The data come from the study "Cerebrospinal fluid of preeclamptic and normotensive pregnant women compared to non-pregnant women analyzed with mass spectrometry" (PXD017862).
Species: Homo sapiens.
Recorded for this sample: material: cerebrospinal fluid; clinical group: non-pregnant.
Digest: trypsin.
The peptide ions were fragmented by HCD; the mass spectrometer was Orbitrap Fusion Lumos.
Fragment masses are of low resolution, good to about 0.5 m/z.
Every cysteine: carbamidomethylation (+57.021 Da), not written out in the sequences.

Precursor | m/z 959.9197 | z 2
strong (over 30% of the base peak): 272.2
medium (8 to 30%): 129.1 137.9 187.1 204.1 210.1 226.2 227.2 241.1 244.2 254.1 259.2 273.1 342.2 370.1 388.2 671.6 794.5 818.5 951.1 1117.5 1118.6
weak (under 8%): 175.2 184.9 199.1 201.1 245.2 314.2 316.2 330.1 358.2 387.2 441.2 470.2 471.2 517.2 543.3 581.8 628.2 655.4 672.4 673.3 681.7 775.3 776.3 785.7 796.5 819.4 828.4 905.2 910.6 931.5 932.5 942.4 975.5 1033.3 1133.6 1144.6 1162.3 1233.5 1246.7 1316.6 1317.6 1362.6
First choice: N(deam)SEPQ(deam)DEGELFQGVDPR
Estimated confidence: about even
Other possibilities: N(deam)SEPQDEGELFQ(deam)GVDPR - about even
Source protein: Neurosecretory protein VGF (VGF, O15240); Residues: 64-80; Observed mass: 1917.825 Da
Labelled peaks under the best match: y2-H2O = 254.1, y2 = 272.2, b3-H2O = 314.2, y3-NH3 = 370.1, y3 = 387.2, y5 = 543.3, b6-H2O = 655.4, y6 = 671.6, y6 M+1 = 672.4, b6 = 673.3, y14^2 = 794.5, y7 = 818.5, y8 = 931.5, parent-H2O^2 = 951.1, y10 = 1117.5, y10 M+1 = 1118.6, y11 = 1246.7